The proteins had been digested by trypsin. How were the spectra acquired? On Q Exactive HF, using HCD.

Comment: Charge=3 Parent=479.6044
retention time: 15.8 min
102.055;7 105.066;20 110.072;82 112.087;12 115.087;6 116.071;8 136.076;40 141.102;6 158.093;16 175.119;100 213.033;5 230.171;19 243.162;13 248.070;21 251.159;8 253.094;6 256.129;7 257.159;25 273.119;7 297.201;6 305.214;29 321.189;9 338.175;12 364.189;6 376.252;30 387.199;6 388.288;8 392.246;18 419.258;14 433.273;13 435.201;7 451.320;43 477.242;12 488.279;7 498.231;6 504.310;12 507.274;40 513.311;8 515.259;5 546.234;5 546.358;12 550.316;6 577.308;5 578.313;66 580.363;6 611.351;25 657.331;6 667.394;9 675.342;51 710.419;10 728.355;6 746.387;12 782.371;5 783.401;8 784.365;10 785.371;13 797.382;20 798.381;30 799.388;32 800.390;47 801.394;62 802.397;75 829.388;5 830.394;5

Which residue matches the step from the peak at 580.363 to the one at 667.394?
The difference is 87.031, which corresponds to serine (S), residue mass 87.032.

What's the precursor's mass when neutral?
1435.791 Da, found by subtracting 1.00728 from the m/z and multiplying the difference by 3.

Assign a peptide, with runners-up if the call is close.
(tmtpro)-AHAGESEK(tmtpro)
P(correct): 0.99

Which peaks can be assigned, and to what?
102.06: immonium E; 110.07: immonium H; 257.16: b2²⁺; 305.21: intact tag; 321.19: b4²⁺; 376.25: b1; 451.32: y1; 513.31: b2; 580.36: y2; 667.39: y3

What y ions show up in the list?
y1, y2 and y3.

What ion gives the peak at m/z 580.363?
At m/z 580.363: y2, corresponding to the last 2 residues (EK), charge 1+.